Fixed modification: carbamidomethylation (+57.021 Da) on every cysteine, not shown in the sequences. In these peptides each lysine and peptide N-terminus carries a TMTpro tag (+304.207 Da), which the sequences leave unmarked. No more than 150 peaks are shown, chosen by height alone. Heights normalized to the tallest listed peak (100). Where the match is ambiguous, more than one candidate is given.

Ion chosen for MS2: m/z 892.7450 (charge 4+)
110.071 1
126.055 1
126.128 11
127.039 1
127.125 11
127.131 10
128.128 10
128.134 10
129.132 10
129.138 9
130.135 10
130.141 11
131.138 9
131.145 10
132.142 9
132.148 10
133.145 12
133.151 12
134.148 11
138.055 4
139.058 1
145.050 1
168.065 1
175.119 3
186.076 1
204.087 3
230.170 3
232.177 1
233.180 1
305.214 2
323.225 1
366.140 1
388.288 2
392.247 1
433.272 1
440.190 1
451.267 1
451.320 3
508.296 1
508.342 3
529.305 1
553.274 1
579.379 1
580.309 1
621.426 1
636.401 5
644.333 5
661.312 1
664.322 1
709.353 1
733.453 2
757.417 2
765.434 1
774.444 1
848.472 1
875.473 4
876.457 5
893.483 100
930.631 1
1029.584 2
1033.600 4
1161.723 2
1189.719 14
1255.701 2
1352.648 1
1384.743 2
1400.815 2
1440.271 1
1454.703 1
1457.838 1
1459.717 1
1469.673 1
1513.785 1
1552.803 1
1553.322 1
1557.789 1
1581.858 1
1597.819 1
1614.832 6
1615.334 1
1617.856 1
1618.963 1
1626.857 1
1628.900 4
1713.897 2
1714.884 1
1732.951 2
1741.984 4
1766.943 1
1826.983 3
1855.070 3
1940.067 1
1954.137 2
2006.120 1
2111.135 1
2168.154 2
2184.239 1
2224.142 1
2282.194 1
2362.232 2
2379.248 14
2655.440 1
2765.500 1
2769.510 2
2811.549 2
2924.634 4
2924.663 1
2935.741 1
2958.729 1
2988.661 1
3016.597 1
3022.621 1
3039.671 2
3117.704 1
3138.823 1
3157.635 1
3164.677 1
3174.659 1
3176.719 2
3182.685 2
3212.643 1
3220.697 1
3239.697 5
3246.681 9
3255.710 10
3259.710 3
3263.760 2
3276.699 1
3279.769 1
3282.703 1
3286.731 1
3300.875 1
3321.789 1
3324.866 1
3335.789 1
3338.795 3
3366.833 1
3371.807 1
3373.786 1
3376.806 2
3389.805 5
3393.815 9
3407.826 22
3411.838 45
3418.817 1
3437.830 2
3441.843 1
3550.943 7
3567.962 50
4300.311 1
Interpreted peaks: y1 +R 175.119 | y3 +YI 451.267 | y4 +E 580.309 | y5 +E 709.353 | y7 +NK 1255.701 | y8 +E 1384.743 | y9 +E 1513.785 | y10 +T 1614.832 | y11 +V 1713.897 | y12 +L 1826.983 | y13 +I 1940.067 | y15 +GN 2111.135 | y16 +G 2168.154 | y17 +N 2282.194 | y18 +P 2379.248 | y19 +K 2811.549 | y20 +L 2924.634 | y21 +D 3039.671 | y22 +H 3176.719 | b1 +S 392.247 | b2 +H 529.305 | b3 +D 644.333 | b4 +L 757.417 | b5 +K 1189.719 | b7 +PN 1400.815 | b8 +G 1457.838 | b10 +GN 1628.900 | b11 +I 1741.984 | b12 +L 1855.070 | b13 +V 1954.137 | b15 +TE 2184.239 | b19 2988.661 | b20 +E 3117.704 | y18-17 2362.232 | y21-17 3022.621 | b21-17 3263.760 | b22-17 3376.806 | a5 1161.723 | p 3567.962 | internal-PNGGN 440.190 | internal-PNGGNI 553.274 | imm. H 110.071 | whole tag 305.214 | tag reporter 126.128 | tag reporter 127.125 | tag reporter 127.131 | tag reporter 128.128 | tag reporter 128.134 | tag reporter 129.132 | tag reporter 129.138 | tag reporter 130.135 | tag reporter 130.141 | tag reporter 131.138 | tag reporter 131.145 | tag reporter 132.142 | tag reporter 132.148 | tag reporter 133.145 | tag reporter 133.151 | tag reporter 134.148
Candidate: SHDLKPNGGNILVTEENKEEYIR
Posterior probability: 99%
Formula: C138[13C]21H258N36[15N]6O49
Precursor mass error: -0.2 ppm
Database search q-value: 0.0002
Source protein: E3 ubiquitin-protein ligase (Itch, A0A0G2K9T1)
Protein's organism: Rattus norvegicus
Neutral mass: 3566.951 Da
Order taken from the database: G9-N10, N17-K18, Y21-I22

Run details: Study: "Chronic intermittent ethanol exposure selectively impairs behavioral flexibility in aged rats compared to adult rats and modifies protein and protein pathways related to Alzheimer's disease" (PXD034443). This sample is of Rattus norvegicus origin. Sample conditions: material: hippocampus; time: young adult (8 weeks old at start); tmt mix: ethanol gavage and water gavage rats; fraction: 1. Enzymatic digestion was performed using trypsin. Acquisition was done on Q Exactive HF.